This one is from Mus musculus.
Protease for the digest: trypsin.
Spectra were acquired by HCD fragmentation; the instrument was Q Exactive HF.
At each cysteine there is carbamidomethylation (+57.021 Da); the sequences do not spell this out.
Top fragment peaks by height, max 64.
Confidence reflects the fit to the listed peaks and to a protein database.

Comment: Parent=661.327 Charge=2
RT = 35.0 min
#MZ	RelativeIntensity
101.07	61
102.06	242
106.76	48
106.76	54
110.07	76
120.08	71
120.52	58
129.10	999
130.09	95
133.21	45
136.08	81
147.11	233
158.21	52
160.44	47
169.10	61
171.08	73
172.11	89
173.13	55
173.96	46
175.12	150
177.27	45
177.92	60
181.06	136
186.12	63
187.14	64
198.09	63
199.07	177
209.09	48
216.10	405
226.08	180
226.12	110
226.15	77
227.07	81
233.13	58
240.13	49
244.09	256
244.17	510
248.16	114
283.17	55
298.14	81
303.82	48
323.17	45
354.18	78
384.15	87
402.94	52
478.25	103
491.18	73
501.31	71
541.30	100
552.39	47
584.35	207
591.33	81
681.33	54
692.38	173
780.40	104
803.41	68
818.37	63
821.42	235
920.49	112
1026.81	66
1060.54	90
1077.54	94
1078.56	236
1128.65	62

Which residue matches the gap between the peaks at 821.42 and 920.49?
That is a gap of 99.07, so it matches valine (V) (residue mass 99.07).

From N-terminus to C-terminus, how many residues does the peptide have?
Peptide length = 12 residues.

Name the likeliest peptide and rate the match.
* NEGTVETLTETK: 99%

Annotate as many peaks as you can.
* 129.10 = y1-H2O+
* 216.10 = a2+
* 244.09 = b2+
* 102.06 = immonium E
* 1078.56 = y10+
* 821.42 = y7+
* 147.11 = y1+
* 226.08 = b2-H2O+
* 692.38 = y6+
* 248.16 = y2+
* 920.49 = y8+
* 478.25 = y4+
* 130.09 = y1-NH3+
* 1060.54 = y10-H2O+
* 384.15 = b4-H2O+
* 591.33 = y5+
* 227.07 = b2-NH3+
* 803.41 = y7-H2O+

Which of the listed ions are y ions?
y1, y2, y4, y5, y6, y7, y8 and y10.

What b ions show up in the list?
b2.

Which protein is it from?
ATP-dependent RNA helicase DDX24 (Ddx24, Q9ESV0), residues 556 to 567.